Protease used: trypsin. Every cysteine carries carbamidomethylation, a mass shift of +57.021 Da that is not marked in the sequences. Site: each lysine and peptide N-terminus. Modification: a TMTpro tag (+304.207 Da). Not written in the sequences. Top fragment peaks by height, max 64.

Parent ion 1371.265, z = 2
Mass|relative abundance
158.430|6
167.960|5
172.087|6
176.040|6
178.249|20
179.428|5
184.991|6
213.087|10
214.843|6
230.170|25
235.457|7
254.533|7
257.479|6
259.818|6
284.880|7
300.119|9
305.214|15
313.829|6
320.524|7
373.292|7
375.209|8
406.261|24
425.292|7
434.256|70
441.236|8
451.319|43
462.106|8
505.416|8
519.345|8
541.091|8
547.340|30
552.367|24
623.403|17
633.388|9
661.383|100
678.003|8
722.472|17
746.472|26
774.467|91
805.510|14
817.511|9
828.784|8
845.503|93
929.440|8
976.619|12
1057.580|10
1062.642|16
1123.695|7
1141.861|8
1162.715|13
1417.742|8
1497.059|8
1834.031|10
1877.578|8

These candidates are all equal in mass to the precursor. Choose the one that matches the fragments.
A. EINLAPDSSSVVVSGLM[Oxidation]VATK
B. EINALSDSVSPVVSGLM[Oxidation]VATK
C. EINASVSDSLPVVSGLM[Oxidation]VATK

The peptide is EINLAPDSSSVVVSGLM[Oxidation]VATK (A). Matched b and y fragment ions: 11 for A, 9 for B and 8 for C.

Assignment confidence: confident, 99%
Assignments:
* 661.383 = b3
* 845.503 = b5
* 774.467 = b4
* 434.256 = b1
* 451.319 = y1
* 547.340 = b2
* 746.472 = a4
* 552.367 = y2
* 406.261 = a1
* 722.472 = y4
* 623.403 = y3
* 1062.642 = y8-CH4SO
* 305.214 = whole tag
* 805.510 = y5-CH4SO
* 1057.580 = b7
* 213.087 = internal PD
* 817.511 = a5
* 633.388 = a3
* 300.119 = internal PDS
* 519.345 = a2
* 1417.742 = b11